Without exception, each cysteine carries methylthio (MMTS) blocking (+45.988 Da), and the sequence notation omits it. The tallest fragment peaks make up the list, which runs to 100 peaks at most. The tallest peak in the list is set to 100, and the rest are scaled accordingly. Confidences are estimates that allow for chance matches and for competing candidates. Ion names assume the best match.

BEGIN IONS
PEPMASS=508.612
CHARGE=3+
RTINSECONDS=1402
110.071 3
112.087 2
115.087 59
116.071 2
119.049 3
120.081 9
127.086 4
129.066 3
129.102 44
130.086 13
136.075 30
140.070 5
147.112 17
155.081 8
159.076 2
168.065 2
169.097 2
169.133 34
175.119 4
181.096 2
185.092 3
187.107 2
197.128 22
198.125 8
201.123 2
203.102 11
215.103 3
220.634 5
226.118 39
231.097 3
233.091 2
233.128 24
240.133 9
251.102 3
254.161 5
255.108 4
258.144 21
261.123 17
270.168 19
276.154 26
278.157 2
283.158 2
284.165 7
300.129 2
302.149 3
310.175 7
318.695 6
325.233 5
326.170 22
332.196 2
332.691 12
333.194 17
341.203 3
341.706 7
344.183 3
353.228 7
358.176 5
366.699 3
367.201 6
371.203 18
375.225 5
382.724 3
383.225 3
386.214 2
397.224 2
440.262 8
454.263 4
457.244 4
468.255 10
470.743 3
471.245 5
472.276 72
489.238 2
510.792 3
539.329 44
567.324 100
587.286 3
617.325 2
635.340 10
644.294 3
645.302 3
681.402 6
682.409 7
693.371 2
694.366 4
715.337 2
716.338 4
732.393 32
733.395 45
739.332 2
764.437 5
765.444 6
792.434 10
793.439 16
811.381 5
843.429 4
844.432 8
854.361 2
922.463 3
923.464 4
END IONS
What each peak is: 147.112 (y1 +K) | 276.154 (y2 +E) | 375.225 (y3 +V) | 472.276 (y4 +P) | 635.340 (y5 +Y) | 732.393 (y6 +P) | 366.699 (y6++) | 215.103 (b2 +VD) | 371.203 (b3 +R) | 468.255 (b4 +P) | 567.324 (b5 +V) | 284.165 (b5++) | 332.691 (b6++ +P) | 792.434 (b7 +Q) | 129.102 (y1-H2O) | 130.086 (y1-NH3) | 258.144 (y2-H2O) | 454.263 (y4-H2O) | 617.325 (y5-H2O) | 843.429 (y7-NH3) | 470.743 (y8-NH3++) | 226.118 (b4-NH3++) | 187.107 (a2) | 440.262 (a4) | 539.329 (a5) | 764.437 (a7) | 169.133 (int. PV-CO) | 197.128 (int. PV) | 233.128 (int. PY-CO) | 254.161 (int. RP) | 261.123 (int. PY) | 326.170 (int. PVE) | 353.228 (int. RPV) | 358.176 (int. PYP) | 457.244 (int. PYPV) | 112.087 (immonium R-NH3) | 136.075 (immonium Y)
Sequence: VDRPVPQPYPVEK, near certain
Elemental formula: C70H110N18O20
Theoretical neutral mass: 1522.8144 Da
Explained intensity: 64%
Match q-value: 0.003
Peptide ends: one end was not made by the enzyme

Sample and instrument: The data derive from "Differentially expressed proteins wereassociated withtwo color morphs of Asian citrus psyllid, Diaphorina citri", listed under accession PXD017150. Sampled organism(s): Diaphorina citri. Digestion was done with trypsin. Instrument = Q Exactive.